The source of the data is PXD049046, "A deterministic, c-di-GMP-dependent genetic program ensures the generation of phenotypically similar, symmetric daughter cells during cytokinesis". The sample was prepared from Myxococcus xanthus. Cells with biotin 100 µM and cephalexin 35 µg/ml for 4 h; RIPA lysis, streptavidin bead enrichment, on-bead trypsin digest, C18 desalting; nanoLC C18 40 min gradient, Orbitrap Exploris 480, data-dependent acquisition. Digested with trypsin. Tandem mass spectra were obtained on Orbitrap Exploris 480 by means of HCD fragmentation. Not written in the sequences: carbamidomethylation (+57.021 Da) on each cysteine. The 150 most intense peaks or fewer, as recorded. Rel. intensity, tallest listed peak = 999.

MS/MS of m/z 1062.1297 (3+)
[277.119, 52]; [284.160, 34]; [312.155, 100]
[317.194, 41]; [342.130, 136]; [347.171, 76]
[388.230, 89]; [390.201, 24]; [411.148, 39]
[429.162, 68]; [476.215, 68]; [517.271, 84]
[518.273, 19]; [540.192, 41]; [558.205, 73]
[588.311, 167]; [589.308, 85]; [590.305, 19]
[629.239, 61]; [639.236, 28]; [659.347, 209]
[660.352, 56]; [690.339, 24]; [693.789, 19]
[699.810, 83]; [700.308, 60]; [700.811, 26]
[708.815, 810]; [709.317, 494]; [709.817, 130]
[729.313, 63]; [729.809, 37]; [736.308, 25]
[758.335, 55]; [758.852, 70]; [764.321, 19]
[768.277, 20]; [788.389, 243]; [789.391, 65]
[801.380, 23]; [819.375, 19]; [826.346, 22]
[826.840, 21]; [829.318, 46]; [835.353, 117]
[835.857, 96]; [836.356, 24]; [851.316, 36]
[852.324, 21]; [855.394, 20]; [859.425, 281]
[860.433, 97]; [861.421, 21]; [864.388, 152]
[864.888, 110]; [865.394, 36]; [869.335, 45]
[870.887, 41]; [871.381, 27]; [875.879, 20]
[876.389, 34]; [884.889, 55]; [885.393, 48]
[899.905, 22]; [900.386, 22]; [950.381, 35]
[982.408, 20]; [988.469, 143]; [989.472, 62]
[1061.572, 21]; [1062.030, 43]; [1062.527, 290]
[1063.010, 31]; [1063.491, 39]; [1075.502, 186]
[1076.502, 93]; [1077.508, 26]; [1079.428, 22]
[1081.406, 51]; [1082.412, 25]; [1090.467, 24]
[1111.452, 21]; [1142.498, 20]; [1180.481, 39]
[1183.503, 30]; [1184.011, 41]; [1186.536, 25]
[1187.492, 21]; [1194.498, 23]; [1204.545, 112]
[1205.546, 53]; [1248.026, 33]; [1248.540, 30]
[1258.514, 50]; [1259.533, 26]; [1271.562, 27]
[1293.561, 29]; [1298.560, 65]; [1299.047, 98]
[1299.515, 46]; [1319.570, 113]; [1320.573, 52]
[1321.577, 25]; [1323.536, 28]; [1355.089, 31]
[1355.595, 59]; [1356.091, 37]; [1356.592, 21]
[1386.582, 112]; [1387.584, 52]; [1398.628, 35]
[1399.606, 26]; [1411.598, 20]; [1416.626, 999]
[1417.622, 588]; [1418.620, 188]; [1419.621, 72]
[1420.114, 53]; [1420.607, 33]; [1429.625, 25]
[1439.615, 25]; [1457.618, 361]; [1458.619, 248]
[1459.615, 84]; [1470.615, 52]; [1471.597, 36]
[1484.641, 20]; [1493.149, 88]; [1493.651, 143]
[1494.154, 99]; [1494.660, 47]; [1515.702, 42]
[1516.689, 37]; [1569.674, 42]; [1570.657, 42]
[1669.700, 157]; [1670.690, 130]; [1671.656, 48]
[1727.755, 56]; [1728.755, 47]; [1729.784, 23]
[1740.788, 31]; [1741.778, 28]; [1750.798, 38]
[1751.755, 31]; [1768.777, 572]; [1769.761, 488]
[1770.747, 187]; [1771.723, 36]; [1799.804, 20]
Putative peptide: AQFELTEGEHEDAPDVPDESEAEAAEAAAR
Assignment confidence: 0.99
Chemical formula: C132H198N36O56; Calculated mass: 3183.3752 Da; Precursor error: -2.5 ppm; Explained intensity: 78%; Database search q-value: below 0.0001; Measured neutral mass: 3183.367 Da; Order not fixed by the main ion series: A1-Q2, G8-E9, P14-D15, A28-R30
Interpreted peaks:
ion	m/z
y3 +AAR	317.19
y4 +A	388.23
y5 +E	517.27
y6 +A	588.31
y7 +A	659.35
y8 +E	788.39
y9 +A	859.43
y10 +E	988.47
y11 +S	1075.50
y12 +E	1204.55
y13 +D	1319.57
y14 +P	1416.63
y14^2+	708.82
y15 +V	1515.70
y17 +PD	1727.76
y17^2+	864.39
y18^2+ +A	899.91
y21^2+ +HED	1090.47
y23^2+ +GE	1183.50
y24^2+ +E	1248.03
y25^2+ +T	1298.56
y26^2+ +L	1355.09
y28^2+ +FE	1493.15
b3 +AQF	347.17
b4 +E	476.22
b6 +LT	690.34
b10	1142.50
b11 +E	1271.56
b12 +D	1386.58
b12^2+	693.79
b13 +A	1457.62
b13^2+	729.31
b15 +PD	1669.70
b15^2+	835.35
b16 +V	1768.78
b16^2+	884.89
y12-H2O	1186.54
y14-H2O	1398.63
y14-NH3	1399.61
y14-H2O^2+	699.81
y17-H2O^2+	855.39
y28-NH3^2+	1484.64
b7-H2O	801.38
b13-H2O	1439.62
b15-H2O^2+	826.35
b16-NH3	1751.76
b16-H2O^2+	875.88
b18-NH3^2+	982.41
a13	1429.63
int FE	277.12
int PDV	312.16
int PDE	342.13
int FEL	390.20
int PDES	429.16
int PDESE	558.21
int PDESEA	629.24
y5 M+1	518.27
y7 M+1	660.35
y14-H2O^2+ M+1	700.31
y14-H2O^2+ M+2	700.81
y14^2+ M+1	709.32
y14^2+ M+2	709.82
b13^2+ M+1	729.81
y8 M+1	789.39
b15^2+ M+1	835.86
b15^2+ M+2	836.36
y9 M+1	860.43
y17^2+ M+1	864.89
y17^2+ M+2	865.39
b16-H2O^2+ M+1	876.39
b16^2+ M+1	885.39
y10 M+1	989.47
y11 M+1	1076.50
y11 M+2	1077.51
y23^2+ M+1	1184.01
y12 M+1	1205.55
y13 M+1	1320.57
y13 M+2	1321.58
y26^2+ M+1	1355.60
y26^2+ M+2	1356.09
y26^2+ M+3	1356.59
b12 M+1	1387.58
y14 M+1	1417.62
y14 M+2	1418.62
y14 M+3	1419.62
b13 M+1	1458.62
b13 M+2	1459.62
y28^2+ M+1	1493.65
y28^2+ M+2	1494.15
y28^2+ M+3	1494.66
b15 M+1	1670.69
y17 M+1	1728.76